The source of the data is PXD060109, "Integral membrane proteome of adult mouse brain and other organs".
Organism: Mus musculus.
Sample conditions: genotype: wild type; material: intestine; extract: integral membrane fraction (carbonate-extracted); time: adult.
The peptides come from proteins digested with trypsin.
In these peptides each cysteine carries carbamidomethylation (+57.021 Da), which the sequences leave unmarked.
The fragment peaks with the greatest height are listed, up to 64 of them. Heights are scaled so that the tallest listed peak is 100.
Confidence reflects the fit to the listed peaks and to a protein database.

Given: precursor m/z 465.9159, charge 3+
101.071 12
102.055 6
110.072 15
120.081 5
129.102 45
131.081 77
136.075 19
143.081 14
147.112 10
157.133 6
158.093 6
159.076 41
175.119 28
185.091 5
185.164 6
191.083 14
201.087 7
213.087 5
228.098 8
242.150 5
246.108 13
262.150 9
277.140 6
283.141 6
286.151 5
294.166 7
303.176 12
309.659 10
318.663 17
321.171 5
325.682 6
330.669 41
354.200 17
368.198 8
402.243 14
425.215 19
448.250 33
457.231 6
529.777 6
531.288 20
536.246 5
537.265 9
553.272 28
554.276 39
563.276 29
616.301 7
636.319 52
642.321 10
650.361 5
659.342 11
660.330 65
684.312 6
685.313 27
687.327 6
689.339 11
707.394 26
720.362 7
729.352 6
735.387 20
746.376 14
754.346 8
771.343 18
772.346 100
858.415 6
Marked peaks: 175.119 is y1, 303.176 is y2, 402.243 is y3, 531.288 is y4, 659.342 is y5, 746.376 is y6, 650.361 is b6, 325.682 is b6(2+), 158.093 is y1-17, 286.151 is y2-17, 642.321 is y5-17, 321.171 is y5-18(2+), 729.352 is y6-17, 720.362 is b7-17, 101.071 is immonium Q, 102.055 is immonium E, 110.072 is immonium H
Ranked matches:
1. KAHAELSQEVQR, probability 90%
PTMs: none
Chemical formula: C58H98N20O20
Calculated monoisotopic mass: 1394.7266 Da
Share of listed intensity explained: 16%
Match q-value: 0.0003
Neutral mass: 1394.726 Da
Further peaks fit a co-eluting peptide: SASMQYSR [z=2] - 159.076 is b2, 246.108 is b3, 262.150 is y2, 425.215 is y3, 553.272 is y4, 684.312 is y5, 771.343 is y6